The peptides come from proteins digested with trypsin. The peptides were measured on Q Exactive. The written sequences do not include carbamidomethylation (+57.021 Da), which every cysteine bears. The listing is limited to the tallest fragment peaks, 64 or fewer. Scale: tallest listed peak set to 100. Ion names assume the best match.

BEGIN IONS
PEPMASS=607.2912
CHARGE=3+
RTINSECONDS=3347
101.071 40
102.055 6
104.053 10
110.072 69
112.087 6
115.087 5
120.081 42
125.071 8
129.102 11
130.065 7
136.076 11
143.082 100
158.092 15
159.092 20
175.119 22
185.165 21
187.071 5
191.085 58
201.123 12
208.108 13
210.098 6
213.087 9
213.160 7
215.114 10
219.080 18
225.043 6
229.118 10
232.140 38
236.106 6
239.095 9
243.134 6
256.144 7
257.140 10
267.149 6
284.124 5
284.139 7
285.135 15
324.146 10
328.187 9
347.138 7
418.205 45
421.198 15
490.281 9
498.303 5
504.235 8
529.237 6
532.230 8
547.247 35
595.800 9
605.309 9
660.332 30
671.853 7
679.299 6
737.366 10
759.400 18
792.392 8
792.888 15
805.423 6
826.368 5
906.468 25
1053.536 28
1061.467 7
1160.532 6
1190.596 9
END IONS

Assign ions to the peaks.
  175.119 y1
  232.140 y2
  418.205 y4
  547.247 y5
  660.332 y6
  759.400 y7
  906.468 y8
  1053.536 y9
  1190.596 y10
  595.800 y10++
  737.366 y12++
  219.080 b2
  347.138 b3
  1061.467 b8
  1160.532 b9
  158.092 y1-NH3
  215.114 y2-NH3
  529.237 y5-H2O
  792.392 y13-H2O++
  792.888 y13-NH3++
  191.085 a2
  185.165 int VI-CO
  187.071 int EG
  213.160 int VI
  243.134 int IE
  256.144 int PW-CO
  257.140 int HF-CO
  284.139 int PW
  285.135 int HF
  324.146 int WH
  421.198 int PWH
  101.071 imm Q
  102.055 imm E
  104.053 imm M
  110.072 imm H
  112.087 imm R-NH3
  120.081 imm F
  159.092 imm W

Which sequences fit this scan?
* SMQPWHFFVIEGEGR (99%)

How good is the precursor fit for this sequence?
Referenced to the computed m/z of 607.2910, the error is +0.3 ppm.

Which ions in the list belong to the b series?
b2, b3, b8 and b9.